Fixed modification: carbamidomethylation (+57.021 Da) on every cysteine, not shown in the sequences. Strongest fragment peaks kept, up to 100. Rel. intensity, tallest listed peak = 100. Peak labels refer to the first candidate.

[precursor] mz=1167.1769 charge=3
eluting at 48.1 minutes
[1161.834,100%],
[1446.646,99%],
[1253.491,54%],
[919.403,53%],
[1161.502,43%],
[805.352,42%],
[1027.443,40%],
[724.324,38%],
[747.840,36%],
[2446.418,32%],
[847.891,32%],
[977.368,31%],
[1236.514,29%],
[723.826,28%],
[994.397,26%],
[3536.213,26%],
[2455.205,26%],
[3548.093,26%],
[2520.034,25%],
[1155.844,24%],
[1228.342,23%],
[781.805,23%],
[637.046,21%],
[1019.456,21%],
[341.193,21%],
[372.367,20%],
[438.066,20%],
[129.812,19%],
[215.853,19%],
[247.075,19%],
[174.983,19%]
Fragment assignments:
341.193 y3 +HGK
994.397 y8
1236.514 y10 +NQ
1446.646 y12 +PI
723.826 y12^2+
977.368 b7
1253.491 b9 +FE
747.840 b11^2+ +KL
805.352 b12^2+ +D
919.403 b14^2+ +LD
1027.443 b16^2+ +SE
1161.502 precursor-17^3+
724.324 y12^2+ 13C
1161.834 precursor-17^3+ 13C
Proposed sequence: REEWESCFEKLDLDSEPINQCYNSEHGK
Certainty: 0.90
Modifications: only the fixed ones | Molecular formula: C148H219N41O54S2 | Calculated mass: 3498.5092 Da | Share of listed intensity explained: 62% | Bonds covered: 9 of 27 | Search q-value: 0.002 | Order taken from the database: R1-C7, F8-E9, K10-L11, L13-D14, S15-E16, P17-I18, N19-Q20, C21-E25, H26-K28

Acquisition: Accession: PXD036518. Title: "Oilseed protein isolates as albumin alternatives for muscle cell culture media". Recorded for this sample: organism: Glycine max; material: soybean protein isolate; extract: alkaline extraction, acid precipitation, soluble at pH 7.2, ultrafiltration 3 kDa. The proteins were cleaved with trypsin. Spectra were acquired by HCD fragmentation; the instrument was Orbitrap Exploris 480.